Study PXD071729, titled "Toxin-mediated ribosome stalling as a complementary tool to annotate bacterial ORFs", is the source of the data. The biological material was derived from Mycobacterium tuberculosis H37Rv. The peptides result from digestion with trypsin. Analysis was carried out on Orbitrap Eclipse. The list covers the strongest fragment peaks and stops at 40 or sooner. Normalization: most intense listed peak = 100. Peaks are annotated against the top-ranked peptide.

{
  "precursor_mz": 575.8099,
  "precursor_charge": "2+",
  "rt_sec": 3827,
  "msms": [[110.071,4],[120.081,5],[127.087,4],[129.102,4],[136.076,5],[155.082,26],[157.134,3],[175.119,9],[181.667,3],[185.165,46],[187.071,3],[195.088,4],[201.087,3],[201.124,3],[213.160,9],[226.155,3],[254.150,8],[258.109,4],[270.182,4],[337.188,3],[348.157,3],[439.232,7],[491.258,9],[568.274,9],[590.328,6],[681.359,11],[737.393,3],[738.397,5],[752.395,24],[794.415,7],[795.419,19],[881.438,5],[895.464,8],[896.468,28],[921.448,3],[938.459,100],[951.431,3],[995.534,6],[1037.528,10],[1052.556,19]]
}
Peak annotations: {"imm(Y)": 136.076, "y1": 175.119, "a2": 185.165, "internal-GE": 187.071, "internal-EA": 201.087, "b2": 213.160, "internal-GEA": 258.109, "b3": 270.182, "y3": 439.232, "y4": 568.274, "y5": 681.359, "y6": 752.395, "b8-H2O": 795.419, "y7": 881.438, "y8": 938.459, "y9": 1037.528}
Assignment: LVGEALETYR
Assignment confidence: 99%
PTMs: none | Chemical formula: C51H83N13O17 | Precursor error: +2.0 ppm | Cleavages seen: 8 of 9 | Precursor neutral mass: 1149.605 Da | Order taken from the database: T8-Y9